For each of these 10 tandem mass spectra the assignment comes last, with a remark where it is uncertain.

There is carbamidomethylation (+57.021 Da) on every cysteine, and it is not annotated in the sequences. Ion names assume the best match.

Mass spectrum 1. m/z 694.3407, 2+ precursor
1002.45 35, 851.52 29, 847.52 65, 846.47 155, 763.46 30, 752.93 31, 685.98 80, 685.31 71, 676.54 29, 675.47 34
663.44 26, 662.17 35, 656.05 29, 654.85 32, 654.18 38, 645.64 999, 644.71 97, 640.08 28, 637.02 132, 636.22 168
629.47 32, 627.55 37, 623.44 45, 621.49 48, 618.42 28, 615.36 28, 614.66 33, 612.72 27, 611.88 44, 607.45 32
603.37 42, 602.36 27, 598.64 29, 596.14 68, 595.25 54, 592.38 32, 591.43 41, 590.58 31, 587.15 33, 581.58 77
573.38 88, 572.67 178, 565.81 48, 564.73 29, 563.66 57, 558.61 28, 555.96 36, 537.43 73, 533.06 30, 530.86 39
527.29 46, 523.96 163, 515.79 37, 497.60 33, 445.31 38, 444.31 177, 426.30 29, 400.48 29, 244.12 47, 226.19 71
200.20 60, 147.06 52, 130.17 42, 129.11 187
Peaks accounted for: y1 at 147.06, y4 at 444.31, y7 at 851.52, b2 at 244.12, b4 at 537.43, b6 at 763.46, y1-H2O at 129.11, y5-H3PO4 at 527.29, y9-H3PO4++ at 523.96, b2-H2O at 226.19, b7-H3PO4 at 846.47, y9++ or b10-H3PO4++ at 572.67, precursor-H3PO4++ at 645.64, y4 13C at 445.31, b7-H3PO4 13C at 847.52
First choice: KDHRPET(ph)PSIK
Match probability: 0.98
Chemical formula: C56H95N18O21P; Bond coverage: 5 of 10

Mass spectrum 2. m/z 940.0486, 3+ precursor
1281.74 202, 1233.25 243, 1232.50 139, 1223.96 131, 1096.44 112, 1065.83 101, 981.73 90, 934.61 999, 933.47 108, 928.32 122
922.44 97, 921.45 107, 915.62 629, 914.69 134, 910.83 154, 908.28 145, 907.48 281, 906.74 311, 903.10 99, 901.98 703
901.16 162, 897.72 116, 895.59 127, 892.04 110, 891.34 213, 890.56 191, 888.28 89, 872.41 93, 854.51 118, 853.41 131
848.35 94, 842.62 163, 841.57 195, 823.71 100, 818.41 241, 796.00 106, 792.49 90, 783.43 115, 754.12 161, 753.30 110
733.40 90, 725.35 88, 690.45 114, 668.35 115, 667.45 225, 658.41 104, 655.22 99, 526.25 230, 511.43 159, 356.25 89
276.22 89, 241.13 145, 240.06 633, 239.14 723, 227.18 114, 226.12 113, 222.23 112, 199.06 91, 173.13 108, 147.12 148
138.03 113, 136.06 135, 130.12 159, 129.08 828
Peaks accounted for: no assignments
First choice: no reliable match

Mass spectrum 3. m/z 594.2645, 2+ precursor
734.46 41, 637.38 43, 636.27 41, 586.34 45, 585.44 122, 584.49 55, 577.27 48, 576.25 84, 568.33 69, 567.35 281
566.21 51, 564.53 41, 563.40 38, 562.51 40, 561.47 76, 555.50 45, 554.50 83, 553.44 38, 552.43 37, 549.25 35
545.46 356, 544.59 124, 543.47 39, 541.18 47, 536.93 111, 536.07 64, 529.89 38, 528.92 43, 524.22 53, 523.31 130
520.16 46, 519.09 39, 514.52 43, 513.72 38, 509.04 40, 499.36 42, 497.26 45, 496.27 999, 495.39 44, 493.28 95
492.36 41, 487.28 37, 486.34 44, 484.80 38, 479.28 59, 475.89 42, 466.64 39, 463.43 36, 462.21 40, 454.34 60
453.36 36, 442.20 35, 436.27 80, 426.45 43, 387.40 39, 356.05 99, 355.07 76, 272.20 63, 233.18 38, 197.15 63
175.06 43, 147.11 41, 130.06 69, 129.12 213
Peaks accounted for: y2 at 272.20, y5 at 567.35, y6 at 734.46, y8++ at 493.28, b4 at 454.34, b5-H3PO4 at 523.31, b4-H2O or y7++ at 436.27, precursor-H3PO4++ at 545.46, precursor-H2O++ at 585.44, b5-H3PO4 13C at 524.22, y5 13C at 568.33
First choice: TTNHS(ph)PPTPR
Match probability: 0.90
Other candidates: TTNHSPPT(ph)PR, probability 0.10
These differ only in where the modification sits.
Chemical formula: C46H75N16O19P; Bond coverage: 4 of 9

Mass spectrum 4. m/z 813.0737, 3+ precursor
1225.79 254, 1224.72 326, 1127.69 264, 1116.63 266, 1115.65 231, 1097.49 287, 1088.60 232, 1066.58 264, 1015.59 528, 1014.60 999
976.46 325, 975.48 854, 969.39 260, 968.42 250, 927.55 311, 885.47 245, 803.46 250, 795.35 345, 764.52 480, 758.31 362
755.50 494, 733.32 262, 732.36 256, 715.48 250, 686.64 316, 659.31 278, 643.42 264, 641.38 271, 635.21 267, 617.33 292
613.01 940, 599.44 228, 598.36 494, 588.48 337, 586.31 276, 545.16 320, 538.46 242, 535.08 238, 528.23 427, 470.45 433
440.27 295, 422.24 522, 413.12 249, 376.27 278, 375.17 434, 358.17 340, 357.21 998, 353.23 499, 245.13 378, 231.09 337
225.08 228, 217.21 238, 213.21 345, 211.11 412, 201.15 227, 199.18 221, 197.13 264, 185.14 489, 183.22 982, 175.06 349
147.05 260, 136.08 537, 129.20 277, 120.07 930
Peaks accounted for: y1 at 147.05, y3 at 357.21, y4 at 470.45, y6 at 598.36, y9 at 927.55, y10 at 1014.60, y11 at 1127.69, y12 at 1224.72, y12++ at 613.01, y13++ at 686.64, b2 at 213.21, b9 at 1066.58, y1-H2O at 129.20, b7-H3PO4 at 758.31, b9-H3PO4 at 968.42, b10-H3PO4 at 1115.65, b14-H3PO4++ at 764.52, b18-H2O++ at 975.48, b21-H3PO4++ at 1097.49, a2 at 185.14, immonium F at 120.07, y3 13C at 358.17, y6 13C at 599.44, y10 13C at 1015.59, y12 13C at 1225.79
First choice: VIST(ph)PPT(ph)PIFPISDDVGAIPIK
Match probability: 0.65
Other candidates: VIS(ph)T(ph)PPTPIFPISDDVGAIPIK, probability 0.20; VIS(ph)TPPT(ph)PIFPISDDVGAIPIK, probability 0.15
These differ only in where the modification sits.

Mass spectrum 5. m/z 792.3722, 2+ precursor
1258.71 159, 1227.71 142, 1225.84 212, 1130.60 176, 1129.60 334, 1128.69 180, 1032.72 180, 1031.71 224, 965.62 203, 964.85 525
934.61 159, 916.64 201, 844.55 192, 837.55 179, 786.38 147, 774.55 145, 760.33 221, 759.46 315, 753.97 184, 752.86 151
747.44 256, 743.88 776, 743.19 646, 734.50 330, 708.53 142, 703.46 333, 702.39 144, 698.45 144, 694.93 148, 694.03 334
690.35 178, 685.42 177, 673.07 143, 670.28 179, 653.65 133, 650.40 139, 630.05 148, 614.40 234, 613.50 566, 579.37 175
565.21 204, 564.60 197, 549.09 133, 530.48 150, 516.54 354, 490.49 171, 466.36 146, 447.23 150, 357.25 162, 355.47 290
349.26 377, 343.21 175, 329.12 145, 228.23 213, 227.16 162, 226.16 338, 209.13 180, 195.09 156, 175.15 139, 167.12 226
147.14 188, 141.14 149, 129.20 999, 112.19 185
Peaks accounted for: y1 at 147.14, y9 at 1227.71, b2 at 228.23, b3 at 357.25, y1-H2O at 129.20, y4-H3PO4 at 466.36, y5-H3PO4 at 579.37, y6-H3PO4 at 708.53, y7-H3PO4 at 837.55, y9-H3PO4 at 1129.60, y10-H3PO4 at 1258.71, y10-H3PO4++ at 630.05, y11-H3PO4++ at 694.03, a3 or y3-H3PO4 at 329.12, precursor-H3PO4++ at 743.19, y9-H3PO4 13C at 1130.60
First choice: VKEYEEEIHS(ph)LK
Match probability: 0.99
Chemical formula: C67H107N16O26P; Bond coverage: 3 of 11

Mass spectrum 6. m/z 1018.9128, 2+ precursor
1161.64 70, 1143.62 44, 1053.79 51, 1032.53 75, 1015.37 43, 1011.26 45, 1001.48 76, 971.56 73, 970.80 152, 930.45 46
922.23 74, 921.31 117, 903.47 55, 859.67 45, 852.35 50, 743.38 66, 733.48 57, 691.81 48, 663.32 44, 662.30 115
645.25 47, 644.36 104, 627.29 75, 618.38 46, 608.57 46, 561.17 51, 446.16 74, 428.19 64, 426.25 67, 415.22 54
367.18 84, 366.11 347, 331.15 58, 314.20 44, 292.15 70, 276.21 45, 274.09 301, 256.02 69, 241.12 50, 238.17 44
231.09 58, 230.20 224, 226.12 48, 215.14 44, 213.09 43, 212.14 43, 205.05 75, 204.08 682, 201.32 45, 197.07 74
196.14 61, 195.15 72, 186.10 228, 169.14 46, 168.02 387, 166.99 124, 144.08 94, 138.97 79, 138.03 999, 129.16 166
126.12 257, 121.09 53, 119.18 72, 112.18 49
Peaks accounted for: no assignments
First choice: unknown

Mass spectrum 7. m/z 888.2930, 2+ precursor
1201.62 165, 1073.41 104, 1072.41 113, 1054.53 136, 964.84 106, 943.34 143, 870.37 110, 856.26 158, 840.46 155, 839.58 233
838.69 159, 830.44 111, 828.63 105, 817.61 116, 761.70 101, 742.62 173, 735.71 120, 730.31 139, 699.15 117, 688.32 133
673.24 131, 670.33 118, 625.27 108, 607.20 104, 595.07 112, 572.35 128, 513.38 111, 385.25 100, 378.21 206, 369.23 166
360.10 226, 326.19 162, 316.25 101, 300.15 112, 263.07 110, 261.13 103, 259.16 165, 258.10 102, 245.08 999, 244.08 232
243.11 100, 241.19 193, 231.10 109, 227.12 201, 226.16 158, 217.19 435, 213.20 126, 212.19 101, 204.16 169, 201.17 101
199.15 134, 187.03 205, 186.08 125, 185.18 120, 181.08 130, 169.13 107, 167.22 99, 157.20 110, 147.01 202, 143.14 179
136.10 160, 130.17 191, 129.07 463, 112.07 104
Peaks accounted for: no assignments
First choice: none found

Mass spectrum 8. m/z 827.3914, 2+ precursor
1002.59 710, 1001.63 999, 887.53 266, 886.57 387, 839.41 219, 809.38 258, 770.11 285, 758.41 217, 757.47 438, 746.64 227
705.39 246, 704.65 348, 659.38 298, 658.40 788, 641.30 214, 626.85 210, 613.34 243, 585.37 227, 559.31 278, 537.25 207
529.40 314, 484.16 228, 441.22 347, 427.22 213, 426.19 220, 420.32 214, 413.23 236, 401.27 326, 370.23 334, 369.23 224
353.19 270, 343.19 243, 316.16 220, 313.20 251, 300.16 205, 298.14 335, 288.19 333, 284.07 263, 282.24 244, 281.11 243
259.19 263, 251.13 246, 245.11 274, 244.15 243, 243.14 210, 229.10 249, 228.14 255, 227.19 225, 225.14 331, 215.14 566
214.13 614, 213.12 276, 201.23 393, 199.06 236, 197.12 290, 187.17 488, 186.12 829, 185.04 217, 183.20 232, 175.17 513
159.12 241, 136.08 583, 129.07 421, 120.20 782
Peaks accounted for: y1 at 175.17, y2 at 288.19, y3 at 401.27, y4 at 529.40, y5 at 658.40, y6 at 757.47, y7 at 886.57, y8 at 1001.63, b2 at 243.14, b3 at 300.16, y10-H3PO4++ at 585.37, b2-H2O at 225.14, b3-H2O at 282.24, b4-H2O at 369.23, y5 13C at 659.38, y6 13C at 758.41, y7 13C at 887.53, y8 13C at 1002.59
First choice: ELGSS(ph)VDEVEQLIR
Match probability: 0.75
Other candidates: ELGS(ph)SVDEVEQLIR, probability 0.25
These differ only in where the modification sits.

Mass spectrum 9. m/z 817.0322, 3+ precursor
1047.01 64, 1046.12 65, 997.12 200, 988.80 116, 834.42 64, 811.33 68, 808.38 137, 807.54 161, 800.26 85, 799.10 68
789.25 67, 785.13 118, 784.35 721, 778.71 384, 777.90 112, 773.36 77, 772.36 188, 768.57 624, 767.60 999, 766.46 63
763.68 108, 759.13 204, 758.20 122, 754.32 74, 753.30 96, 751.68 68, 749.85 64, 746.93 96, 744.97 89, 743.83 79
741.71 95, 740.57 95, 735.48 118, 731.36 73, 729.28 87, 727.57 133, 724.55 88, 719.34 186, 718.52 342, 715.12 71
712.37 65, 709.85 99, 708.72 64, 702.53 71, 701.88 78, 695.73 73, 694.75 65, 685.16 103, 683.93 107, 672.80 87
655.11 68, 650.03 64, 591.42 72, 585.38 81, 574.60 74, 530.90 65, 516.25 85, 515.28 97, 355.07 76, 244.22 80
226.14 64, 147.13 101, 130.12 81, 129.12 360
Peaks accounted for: y1 at 147.13, b12++ at 744.97, y1-H2O at 129.12, y5-H2O at 585.38, y14-H3PO4++ at 735.48, y18-H2O++ at 997.12, b12-H3PO4++ at 695.73, b13-H3PO4++ at 731.36
First choice: QT(ph)EPVCSLSKT(ph)PAVTSDRGQK
Match probability: 0.25
Other candidates: QT(ph)EPVCSLSKTPAVTS(ph)DRGQK, probability 0.20; QTEPVCSLSKT(ph)PAVTS(ph)DRGQK, probability 0.20; other, probability 0.35
These differ only in where the modification sits.

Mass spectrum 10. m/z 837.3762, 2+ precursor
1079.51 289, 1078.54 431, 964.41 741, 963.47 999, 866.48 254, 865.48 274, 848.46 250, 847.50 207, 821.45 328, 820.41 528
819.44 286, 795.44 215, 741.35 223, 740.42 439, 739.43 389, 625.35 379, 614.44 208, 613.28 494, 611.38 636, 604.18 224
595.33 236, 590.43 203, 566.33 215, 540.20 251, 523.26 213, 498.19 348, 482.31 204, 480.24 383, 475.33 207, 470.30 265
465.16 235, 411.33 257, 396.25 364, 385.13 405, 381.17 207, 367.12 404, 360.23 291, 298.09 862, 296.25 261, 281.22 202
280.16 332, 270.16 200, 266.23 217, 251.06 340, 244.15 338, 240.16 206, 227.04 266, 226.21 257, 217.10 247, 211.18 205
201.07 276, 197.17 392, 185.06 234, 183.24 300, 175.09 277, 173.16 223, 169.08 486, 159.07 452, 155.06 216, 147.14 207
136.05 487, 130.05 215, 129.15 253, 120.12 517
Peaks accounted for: y1 at 147.14, y2 at 244.15, y3 at 411.33, y5 at 625.35, y7 at 795.44, y8 at 866.48, y9 at 963.47, y9++ at 482.31, y10 at 1078.54, b3 at 396.25, y1-H2O at 129.15, y2-H2O at 226.21, y8-H2O at 848.46, y9-H3PO4 at 865.48, b2-H3PO4 at 183.24, b3-H3PO4 at 298.09, b4-H3PO4 at 385.13, b4-H2O at 465.16, b5-H3PO4 at 498.19, b6-H3PO4 at 613.28, b6-H3PO4 13C at 614.44, y9 13C at 964.41, y10 13C at 1079.51
First choice: S(ph)LDSLDPAGLLTS(ph)PK
Match probability: 0.90
Other candidates: SLDS(ph)LDPAGLLTS(ph)PK, probability 0.05
These differ only in where the modification sits.
Chemical formula: C66H114N16O30P2; Bond coverage: 9 of 14

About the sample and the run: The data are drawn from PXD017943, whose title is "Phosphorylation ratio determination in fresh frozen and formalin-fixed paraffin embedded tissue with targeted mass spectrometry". The origin of the sample is Homo sapiens. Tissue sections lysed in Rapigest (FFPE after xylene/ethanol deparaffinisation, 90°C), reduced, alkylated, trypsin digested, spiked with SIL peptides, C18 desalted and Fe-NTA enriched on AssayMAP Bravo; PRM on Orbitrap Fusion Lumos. Data acquired on Orbitrap Fusion Lumos. Fragment m/z values are accurate only to about 0.5.